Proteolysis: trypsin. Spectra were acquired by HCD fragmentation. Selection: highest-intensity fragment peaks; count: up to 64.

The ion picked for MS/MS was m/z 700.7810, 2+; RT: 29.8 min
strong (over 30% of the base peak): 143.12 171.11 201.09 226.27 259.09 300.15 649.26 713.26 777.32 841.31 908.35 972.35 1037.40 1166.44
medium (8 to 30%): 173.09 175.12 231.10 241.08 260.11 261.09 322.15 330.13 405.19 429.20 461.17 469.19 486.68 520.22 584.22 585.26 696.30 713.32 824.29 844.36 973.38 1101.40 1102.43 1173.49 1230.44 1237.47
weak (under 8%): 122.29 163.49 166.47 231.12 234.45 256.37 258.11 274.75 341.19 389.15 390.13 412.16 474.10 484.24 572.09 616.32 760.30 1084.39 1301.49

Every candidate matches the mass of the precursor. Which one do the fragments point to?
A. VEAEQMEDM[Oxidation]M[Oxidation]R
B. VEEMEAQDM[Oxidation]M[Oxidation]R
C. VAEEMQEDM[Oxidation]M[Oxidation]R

Option C: VAEEMQEDM[Oxidation]M[Oxidation]R. How many b and y ions match? 11 for A, 5 for B and 14 for C.

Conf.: almost certain
Peak assignments: a2 (143.12) | b2 (171.11) | internal AE-CO (173.09) | y1 (175.12) | internal AE (201.09) | internal EE-CO (231.10) | internal EE-H2O (241.08) | internal QE (258.11) | internal EE (259.09) | internal MQ (260.11) | internal EM (261.09) | b3 (300.15) | y2 (322.15) | internal AEE (330.13) | internal EMQ (389.15) | internal EEM (390.13) | y3-CH4SO (405.19) | y6-H2O++ (412.16) | b4 (429.20) | internal AEEM (461.17) | y3 (469.19) | y7++ (486.68) | y4-CH4SO (520.22) | y4 (584.22) | y5-CH4SO (649.26) | y5 (713.26) | y6-CH4SO (777.32) | y6-NH3 (824.29) | y6 (841.31) | y7-CH4SO (908.35) | y7 (972.35) | y8-CH4SO (1037.40) | y8 (1101.40) | y9-CH4SO (1166.44) | y9 (1230.44) | y10-CH4SO (1237.47) | y10 (1301.49)